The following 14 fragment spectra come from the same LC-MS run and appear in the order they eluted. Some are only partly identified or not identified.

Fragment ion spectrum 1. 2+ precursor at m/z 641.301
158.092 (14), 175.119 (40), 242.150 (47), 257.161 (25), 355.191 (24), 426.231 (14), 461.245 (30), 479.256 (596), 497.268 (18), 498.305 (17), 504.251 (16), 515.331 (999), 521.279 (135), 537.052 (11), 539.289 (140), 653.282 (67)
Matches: not identified
Measured neutral mass: 1280.587 Da

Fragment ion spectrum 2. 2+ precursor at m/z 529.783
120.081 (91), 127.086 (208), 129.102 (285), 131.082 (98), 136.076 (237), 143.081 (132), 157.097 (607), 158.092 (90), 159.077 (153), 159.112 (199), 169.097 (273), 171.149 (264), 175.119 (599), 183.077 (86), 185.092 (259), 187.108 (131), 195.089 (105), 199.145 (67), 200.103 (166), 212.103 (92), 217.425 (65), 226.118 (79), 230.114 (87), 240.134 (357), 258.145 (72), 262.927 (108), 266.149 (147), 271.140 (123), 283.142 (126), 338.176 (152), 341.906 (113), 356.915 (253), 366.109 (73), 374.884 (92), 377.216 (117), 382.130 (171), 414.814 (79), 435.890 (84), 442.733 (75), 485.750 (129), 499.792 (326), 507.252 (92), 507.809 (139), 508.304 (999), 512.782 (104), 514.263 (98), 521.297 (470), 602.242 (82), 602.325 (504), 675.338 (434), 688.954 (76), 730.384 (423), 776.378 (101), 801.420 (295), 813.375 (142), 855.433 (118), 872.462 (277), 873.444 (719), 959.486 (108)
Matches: {"VSAAQAPASTR": 0.99}
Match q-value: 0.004
Source protein: Uncharacterized protein (PTSG_10392, F2UR63)
Protein's organism: Salpingoeca rosetta
Measured neutral mass: 1057.551 Da
Peak assignments:
120.081 91 ?
127.086 208 ?
129.102 285 ?
131.082 98 ?
136.076 237 ?
143.081 132 ?
157.097 607 ?
158.092 90 y1-NH3
159.077 153 ?
159.112 199 a2
169.097 273 b2-H2O
171.149 264 ?
175.119 599 y1
183.077 86 ?
185.092 259 ?
187.108 131 b2
195.089 105 ?
199.145 67 ?
200.103 166 ?
212.103 92 SAA-H2O internal
217.425 65 ?
226.118 79 ?
230.114 87 SAA internal
240.134 357 b3-H2O
258.145 72 b3
262.927 108 ?
266.149 147 y5++
271.140 123 AAQ internal
283.142 126 ?
338.176 152 ?
341.906 113 ?
356.915 253 ?
366.109 73 ?
374.884 92 ?
377.216 117 ?
382.130 171 ?
414.814 79 ?
435.890 84 ?
442.733 75 ?
485.750 129 ?
499.792 326 ?
507.252 92 ?
507.809 139 ?
508.304 999 ?
512.782 104 ?
514.263 98 y5-NH3
521.297 470 ?
602.242 82 ?
602.325 504 y6
675.338 434 ?
688.954 76 ?
730.384 423 y7
776.378 101 ?
801.420 295 y8
813.375 142 ?
855.433 118 y9-NH3
872.462 277 y9
873.444 719 ?
959.486 108 y10

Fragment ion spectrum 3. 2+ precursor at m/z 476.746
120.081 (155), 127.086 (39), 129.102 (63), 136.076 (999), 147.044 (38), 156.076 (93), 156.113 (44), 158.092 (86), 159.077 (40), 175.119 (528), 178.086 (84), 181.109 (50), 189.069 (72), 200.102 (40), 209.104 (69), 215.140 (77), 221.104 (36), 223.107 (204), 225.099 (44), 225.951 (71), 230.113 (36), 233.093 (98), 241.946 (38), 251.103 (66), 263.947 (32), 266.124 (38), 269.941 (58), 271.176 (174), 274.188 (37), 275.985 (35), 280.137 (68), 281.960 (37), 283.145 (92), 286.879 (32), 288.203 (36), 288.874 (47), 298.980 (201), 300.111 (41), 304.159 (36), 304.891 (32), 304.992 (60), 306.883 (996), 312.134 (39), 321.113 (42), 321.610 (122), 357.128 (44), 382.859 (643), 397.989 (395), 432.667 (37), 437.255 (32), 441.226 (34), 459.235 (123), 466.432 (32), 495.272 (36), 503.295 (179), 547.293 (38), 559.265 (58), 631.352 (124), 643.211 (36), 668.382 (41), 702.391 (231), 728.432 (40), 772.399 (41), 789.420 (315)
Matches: {"YSAQTQVR": 0.90}
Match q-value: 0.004
Source protein: NmrA-like domain-containing protein (PTSG_02885, F2U3M1)
Protein's organism: Salpingoeca rosetta
Measured neutral mass: 951.477 Da
Peak assignments:
120.081 155 ?
127.086 39 ?
129.102 63 ?
136.076 999 immonium Y
147.044 38 ?
156.076 93 ?
156.113 44 ?
158.092 86 y1-NH3
159.077 40 ?
175.119 528 y1
178.086 84 ?
181.109 50 ?
189.069 72 ?
200.102 40 ?
209.104 69 ?
215.140 77 ?
221.104 36 ?
223.107 204 a2
225.099 44 ?
225.951 71 ?
230.113 36 ?
233.093 98 b2-H2O
241.946 38 ?
251.103 66 b2
263.947 32 ?
266.124 38 ?
269.941 58 ?
271.176 174 ?
274.188 37 y2
275.985 35 ?
280.137 68 ?
281.960 37 ?
283.145 92 ?
286.879 32 ?
288.203 36 ?
288.874 47 ?
298.980 201 ?
300.111 41 ?
304.159 36 ?
304.891 32 ?
304.992 60 ?
306.883 996 ?
312.134 39 ?
321.113 42 ?
321.610 122 ?
357.128 44 ?
382.859 643 ?
397.989 395 ?
432.667 37 ?
437.255 32 ?
441.226 34 ?
459.235 123 ?
466.432 32 ?
495.272 36 ?
503.295 179 y4
547.293 38 ?
559.265 58 ?
631.352 124 y5
643.211 36 ?
668.382 41 ?
702.391 231 y6
728.432 40 ?
772.399 41 y7-NH3
789.420 315 y7

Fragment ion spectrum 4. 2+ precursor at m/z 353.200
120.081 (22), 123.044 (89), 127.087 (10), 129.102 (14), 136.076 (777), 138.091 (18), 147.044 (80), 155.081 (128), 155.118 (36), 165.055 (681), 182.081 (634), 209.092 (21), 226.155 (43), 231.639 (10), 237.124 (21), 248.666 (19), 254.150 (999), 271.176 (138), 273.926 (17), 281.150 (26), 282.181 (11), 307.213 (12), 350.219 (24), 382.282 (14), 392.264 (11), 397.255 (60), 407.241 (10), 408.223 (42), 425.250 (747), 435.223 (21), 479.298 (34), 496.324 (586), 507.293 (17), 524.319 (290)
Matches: none found
Measured neutral mass: 704.385 Da

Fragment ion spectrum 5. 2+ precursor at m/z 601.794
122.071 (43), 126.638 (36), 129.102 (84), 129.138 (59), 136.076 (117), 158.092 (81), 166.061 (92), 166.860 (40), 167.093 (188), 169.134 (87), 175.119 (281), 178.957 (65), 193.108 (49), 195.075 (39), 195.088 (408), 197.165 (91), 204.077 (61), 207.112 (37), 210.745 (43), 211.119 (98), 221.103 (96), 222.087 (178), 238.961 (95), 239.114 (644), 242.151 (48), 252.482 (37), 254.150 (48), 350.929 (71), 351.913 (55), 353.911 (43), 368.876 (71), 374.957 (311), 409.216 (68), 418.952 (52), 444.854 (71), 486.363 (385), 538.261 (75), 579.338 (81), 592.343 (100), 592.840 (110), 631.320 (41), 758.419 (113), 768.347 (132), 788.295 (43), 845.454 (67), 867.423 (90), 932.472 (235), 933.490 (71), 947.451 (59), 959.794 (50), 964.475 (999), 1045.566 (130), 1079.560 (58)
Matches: {"THPVTEESFR": 0.95}
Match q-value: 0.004
Source protein: Nucleoside-diphosphate-sugar epimerase (PTSG_07145, F2UE67)
Protein's organism: Salpingoeca rosetta
Measured neutral mass: 1201.573 Da
Peak assignments:
122.071 43 ?
126.638 36 ?
129.102 84 ?
129.138 59 ?
136.076 117 ?
158.092 81 y1-NH3
166.061 92 ?
166.860 40 ?
167.093 188 ?
169.134 87 ?
175.119 281 y1
178.957 65 ?
193.108 49 ?
195.075 39 ?
195.088 408 ?
197.165 91 ?
204.077 61 ?
207.112 37 ?
210.745 43 ?
211.119 98 a2
221.103 96 b2-H2O
222.087 178 ?
238.961 95 ?
239.114 644 b2
242.151 48 ?
252.482 37 ?
254.150 48 ?
350.929 71 ?
351.913 55 ?
353.911 43 ?
368.876 71 ?
374.957 311 ?
409.216 68 y3
418.952 52 ?
444.854 71 ?
486.363 385 ?
538.261 75 y4
579.338 81 ?
592.343 100 ?
592.840 110 ?
631.320 41 ?
758.419 113 ?
768.347 132 y6
788.295 43 ?
845.454 67 ?
867.423 90 y7
932.472 235 ?
933.490 71 ?
947.451 59 y8-NH3
959.794 50 ?
964.475 999 y8
1045.566 130 ?
1079.560 58 ?

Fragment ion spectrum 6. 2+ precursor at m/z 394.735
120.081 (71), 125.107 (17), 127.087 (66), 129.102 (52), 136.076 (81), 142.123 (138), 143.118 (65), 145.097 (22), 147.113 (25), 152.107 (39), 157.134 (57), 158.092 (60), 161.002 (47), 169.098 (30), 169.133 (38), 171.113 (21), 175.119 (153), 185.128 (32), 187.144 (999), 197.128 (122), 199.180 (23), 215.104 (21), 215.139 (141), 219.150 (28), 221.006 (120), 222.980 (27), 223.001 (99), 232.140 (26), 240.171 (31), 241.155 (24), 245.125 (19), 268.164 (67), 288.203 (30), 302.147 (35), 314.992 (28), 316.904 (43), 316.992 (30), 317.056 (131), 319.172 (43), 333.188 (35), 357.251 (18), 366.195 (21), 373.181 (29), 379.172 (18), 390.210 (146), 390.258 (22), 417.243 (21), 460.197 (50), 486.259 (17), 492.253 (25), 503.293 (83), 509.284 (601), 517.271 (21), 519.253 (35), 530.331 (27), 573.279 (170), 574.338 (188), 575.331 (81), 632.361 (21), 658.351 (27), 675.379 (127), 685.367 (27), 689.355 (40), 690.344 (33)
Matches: {"ITIQGTR": 0.30, "ITAAEKR": 0.15, "LTAAEKR": 0.15}
Measured neutral mass: 787.455 Da
Peak assignments, taking the likeliest candidate:
120.081 71 ?
125.107 17 ?
127.087 66 ?
129.102 52 ?
136.076 81 ?
142.123 138 ?
143.118 65 ?
145.097 22 ?
147.113 25 ?
152.107 39 ?
157.134 57 ?
158.092 60 y1-NH3
161.002 47 ?
169.098 30 ?
169.133 38 ?
171.113 21 ?
175.119 153 y1
185.128 32 ?
187.144 999 a2
197.128 122 b2-H2O
199.180 23 ?
215.104 21 ?
215.139 141 b2
219.150 28 ?
221.006 120 ?
222.980 27 ?
223.001 99 ?
232.140 26 ?
240.171 31 ?
241.155 24 ?
245.125 19 ?
268.164 67 ?
288.203 30 ?
302.147 35 ?
314.992 28 ?
316.904 43 ?
316.992 30 ?
317.056 131 ?
319.172 43 ?
333.188 35 y3
357.251 18 ?
366.195 21 ?
373.181 29 ?
379.172 18 ?
390.210 146 ?
390.258 22 ?
417.243 21 ?
460.197 50 ?
486.259 17 ?
492.253 25 ?
503.293 83 ?
509.284 601 ?
517.271 21 ?
519.253 35 ?
530.331 27 ?
573.279 170 ?
574.338 188 ?
575.331 81 ?
632.361 21 ?
658.351 27 y6-NH3
675.379 127 y6
685.367 27 ?
689.355 40 ?
690.344 33 ?

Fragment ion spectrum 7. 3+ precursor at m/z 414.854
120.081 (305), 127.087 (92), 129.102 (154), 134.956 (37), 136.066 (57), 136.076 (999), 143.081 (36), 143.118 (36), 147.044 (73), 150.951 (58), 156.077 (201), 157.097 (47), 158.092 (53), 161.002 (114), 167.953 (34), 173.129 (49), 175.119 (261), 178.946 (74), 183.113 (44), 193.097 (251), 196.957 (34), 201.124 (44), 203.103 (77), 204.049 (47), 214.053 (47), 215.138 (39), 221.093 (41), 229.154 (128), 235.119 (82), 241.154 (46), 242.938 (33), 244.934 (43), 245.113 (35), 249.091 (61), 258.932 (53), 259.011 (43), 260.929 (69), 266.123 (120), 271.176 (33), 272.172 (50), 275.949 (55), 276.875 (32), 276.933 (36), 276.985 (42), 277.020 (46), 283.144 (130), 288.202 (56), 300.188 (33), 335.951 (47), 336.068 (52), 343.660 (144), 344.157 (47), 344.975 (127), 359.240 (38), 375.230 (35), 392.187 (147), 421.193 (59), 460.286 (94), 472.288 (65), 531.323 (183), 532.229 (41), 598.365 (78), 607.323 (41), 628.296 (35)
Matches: no peptide assigned
Measured neutral mass: 1241.540 Da

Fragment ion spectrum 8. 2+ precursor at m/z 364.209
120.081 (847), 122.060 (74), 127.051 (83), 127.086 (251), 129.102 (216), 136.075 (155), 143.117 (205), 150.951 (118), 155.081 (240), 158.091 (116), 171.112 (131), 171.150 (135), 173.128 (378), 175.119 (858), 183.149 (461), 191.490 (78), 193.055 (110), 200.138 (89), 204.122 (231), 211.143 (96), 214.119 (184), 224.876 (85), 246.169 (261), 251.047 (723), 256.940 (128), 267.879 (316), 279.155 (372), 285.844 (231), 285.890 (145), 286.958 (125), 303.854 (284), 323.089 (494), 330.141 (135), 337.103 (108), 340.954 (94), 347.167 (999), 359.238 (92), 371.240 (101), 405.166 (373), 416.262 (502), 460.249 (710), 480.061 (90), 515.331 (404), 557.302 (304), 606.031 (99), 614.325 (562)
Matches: {"LGPIGDR": 0.90}
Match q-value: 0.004
Source protein: Ribosomal RNA-processing protein 44 (PTSG_02505, F2U2E1)
Protein's organism: Salpingoeca rosetta
Measured neutral mass: 726.403 Da
Peak assignments:
120.081 847 ?
122.060 74 ?
127.051 83 ?
127.086 251 ?
129.102 216 ?
136.075 155 ?
143.117 205 a2
150.951 118 ?
155.081 240 ?
158.091 116 y1-NH3
171.112 131 b2
171.150 135 ?
173.128 378 ?
175.119 858 y1
183.149 461 ?
191.490 78 ?
193.055 110 ?
200.138 89 ?
204.122 231 ?
211.143 96 ?
214.119 184 ?
224.876 85 ?
246.169 261 ?
251.047 723 ?
256.940 128 ?
267.879 316 ?
279.155 372 y5++
285.844 231 ?
285.890 145 ?
286.958 125 ?
303.854 284 ?
323.089 494 ?
330.141 135 y3-NH3
337.103 108 ?
340.954 94 ?
347.167 999 y3
359.238 92 ?
371.240 101 ?
405.166 373 ?
416.262 502 ?
460.249 710 y4
480.061 90 ?
515.331 404 ?
557.302 304 y5
606.031 99 ?
614.325 562 y6

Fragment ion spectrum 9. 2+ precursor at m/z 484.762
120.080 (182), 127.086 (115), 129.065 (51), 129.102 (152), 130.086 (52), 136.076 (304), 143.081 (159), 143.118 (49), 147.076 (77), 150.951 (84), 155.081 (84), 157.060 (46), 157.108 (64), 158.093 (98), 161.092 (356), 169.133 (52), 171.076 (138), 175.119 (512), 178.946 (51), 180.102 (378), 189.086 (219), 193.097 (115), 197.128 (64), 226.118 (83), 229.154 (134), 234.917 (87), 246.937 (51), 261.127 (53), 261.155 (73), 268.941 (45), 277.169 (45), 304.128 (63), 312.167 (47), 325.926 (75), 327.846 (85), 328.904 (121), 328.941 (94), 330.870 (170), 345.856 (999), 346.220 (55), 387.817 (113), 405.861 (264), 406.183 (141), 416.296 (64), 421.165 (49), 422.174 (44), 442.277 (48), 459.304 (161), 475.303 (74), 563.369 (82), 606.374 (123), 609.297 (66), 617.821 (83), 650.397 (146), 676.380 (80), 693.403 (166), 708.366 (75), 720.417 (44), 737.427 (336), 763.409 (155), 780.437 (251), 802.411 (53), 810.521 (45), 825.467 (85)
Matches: unassigned
Measured neutral mass: 967.509 Da

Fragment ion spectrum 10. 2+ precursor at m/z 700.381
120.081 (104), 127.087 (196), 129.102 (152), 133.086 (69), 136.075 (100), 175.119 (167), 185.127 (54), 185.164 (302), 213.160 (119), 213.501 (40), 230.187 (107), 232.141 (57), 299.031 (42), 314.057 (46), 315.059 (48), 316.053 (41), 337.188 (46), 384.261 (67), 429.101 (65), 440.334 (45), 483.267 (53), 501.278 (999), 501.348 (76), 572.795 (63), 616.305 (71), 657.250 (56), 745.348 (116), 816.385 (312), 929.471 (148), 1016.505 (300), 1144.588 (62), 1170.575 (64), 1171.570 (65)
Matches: none found
Measured neutral mass: 1398.747 Da

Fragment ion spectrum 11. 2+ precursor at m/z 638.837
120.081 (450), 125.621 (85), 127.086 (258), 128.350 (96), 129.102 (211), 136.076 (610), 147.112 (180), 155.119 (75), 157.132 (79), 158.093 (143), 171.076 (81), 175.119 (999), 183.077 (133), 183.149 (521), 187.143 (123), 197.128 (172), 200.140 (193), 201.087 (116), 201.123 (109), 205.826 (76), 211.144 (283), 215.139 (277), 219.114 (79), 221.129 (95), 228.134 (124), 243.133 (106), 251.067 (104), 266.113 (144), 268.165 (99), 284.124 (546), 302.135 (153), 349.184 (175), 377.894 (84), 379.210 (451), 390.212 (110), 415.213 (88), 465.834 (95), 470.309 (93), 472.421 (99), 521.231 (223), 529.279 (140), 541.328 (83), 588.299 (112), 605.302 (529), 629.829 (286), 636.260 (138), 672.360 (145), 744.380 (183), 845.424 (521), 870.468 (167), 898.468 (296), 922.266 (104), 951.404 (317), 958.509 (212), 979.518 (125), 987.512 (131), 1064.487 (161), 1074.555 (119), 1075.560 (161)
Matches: {"[+42.0106]-ASTLTRPEGFR": 0.80}
Measured neutral mass: 1275.659 Da
Peak assignments:
120.081 450 immonium F
125.621 85 ?
127.086 258 ?
128.350 96 ?
129.102 211 ?
136.076 610 ?
147.112 180 ?
155.119 75 ?
157.132 79 ?
158.093 143 y1-NH3
171.076 81 ?
175.119 999 y1
183.077 133 b2-H2O
183.149 521 ?
187.143 123 TL-CO internal
197.128 172 TL-H2O internal
200.140 193 ?
201.087 116 b2
201.123 109 ?
205.826 76 ?
211.144 283 ?
215.139 277 TL internal
219.114 79 ?
221.129 95 ?
228.134 124 ?
243.133 106 ?
251.067 104 ?
266.113 144 ?
268.165 99 ?
284.124 546 b3-H2O
302.135 153 b3
349.184 175 ?
377.894 84 ?
379.210 451 y3
390.212 110 ?
415.213 88 b4
465.834 95 ?
470.309 93 ?
472.421 99 ?
521.231 223 ?
529.279 140 ?
541.328 83 ?
588.299 112 ?
605.302 529 y5
629.829 286 precursor-H2O++
636.260 138 ?
672.360 145 b6
744.380 183 y6-NH3
845.424 521 y7-NH3
870.468 167 a8
898.468 296 b8
922.266 104 ?
951.404 317 ?
958.509 212 y8-NH3
979.518 125 ?
987.512 131 ?
1064.487 161 ?
1074.555 119 ?
1075.560 161 ?

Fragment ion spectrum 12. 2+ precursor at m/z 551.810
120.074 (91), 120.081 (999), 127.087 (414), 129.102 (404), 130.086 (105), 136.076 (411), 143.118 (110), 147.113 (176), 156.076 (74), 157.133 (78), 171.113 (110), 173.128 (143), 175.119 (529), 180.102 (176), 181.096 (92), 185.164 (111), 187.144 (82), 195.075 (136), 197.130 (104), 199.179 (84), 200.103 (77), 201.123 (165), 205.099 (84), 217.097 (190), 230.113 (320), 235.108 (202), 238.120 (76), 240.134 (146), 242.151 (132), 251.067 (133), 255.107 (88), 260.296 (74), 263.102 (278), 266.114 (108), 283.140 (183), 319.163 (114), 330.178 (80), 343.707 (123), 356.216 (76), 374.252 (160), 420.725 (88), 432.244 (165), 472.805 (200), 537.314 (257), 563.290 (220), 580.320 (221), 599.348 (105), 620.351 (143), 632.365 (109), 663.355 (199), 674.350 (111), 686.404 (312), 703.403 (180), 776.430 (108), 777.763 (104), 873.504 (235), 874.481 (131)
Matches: {"TQGIALSLGDK": 0.85}
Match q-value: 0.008
Source protein: Coatomer subunit beta (PTSG_00644, F2TX28)
Protein's organism: Salpingoeca rosetta
Measured neutral mass: 1101.605 Da
Peak assignments:
120.074 91 ?
120.081 999 ?
127.087 414 ?
129.102 404 y1-H2O
130.086 105 y1-NH3
136.076 411 ?
143.118 110 ?
147.113 176 y1
156.076 74 ?
157.133 78 ?
171.113 110 ?
173.128 143 ?
175.119 529 ?
180.102 176 ?
181.096 92 ?
185.164 111 ?
187.144 82 ?
195.075 136 ?
197.130 104 ?
199.179 84 ?
200.103 77 ?
201.123 165 ?
205.099 84 ?
217.097 190 ?
230.113 320 b2
235.108 202 ?
238.120 76 ?
240.134 146 ?
242.151 132 ?
251.067 133 ?
255.107 88 ?
260.296 74 ?
263.102 278 ?
266.114 108 ?
283.140 183 ?
319.163 114 y3
330.178 80 ?
343.707 123 ?
356.216 76 ?
374.252 160 ?
420.725 88 ?
432.244 165 y4
472.805 200 ?
537.314 257 ?
563.290 220 ?
580.320 221 ?
599.348 105 ?
620.351 143 ?
632.365 109 y6
663.355 199 ?
674.350 111 ?
686.404 312 ?
703.403 180 y7
776.430 108 ?
777.763 104 ?
873.504 235 y9
874.481 131 ?

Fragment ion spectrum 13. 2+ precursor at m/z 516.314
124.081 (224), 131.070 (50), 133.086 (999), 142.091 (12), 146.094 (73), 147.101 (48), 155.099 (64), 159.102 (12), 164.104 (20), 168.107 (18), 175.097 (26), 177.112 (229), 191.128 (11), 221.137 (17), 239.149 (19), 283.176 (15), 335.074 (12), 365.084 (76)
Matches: not identified
Measured neutral mass: 1030.613 Da

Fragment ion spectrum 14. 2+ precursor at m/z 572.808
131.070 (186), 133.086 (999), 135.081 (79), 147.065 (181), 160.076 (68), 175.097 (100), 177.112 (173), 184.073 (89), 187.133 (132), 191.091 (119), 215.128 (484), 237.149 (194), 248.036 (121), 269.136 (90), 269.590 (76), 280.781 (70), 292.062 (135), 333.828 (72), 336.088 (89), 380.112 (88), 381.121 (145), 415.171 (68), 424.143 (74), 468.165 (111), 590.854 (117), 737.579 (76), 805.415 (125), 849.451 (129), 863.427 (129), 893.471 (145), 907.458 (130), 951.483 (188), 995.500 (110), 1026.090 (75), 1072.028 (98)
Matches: unassigned
Measured neutral mass: 1143.601 Da

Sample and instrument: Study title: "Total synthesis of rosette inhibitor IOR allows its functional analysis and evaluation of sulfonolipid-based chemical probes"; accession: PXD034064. Protein cleavage by trypsin.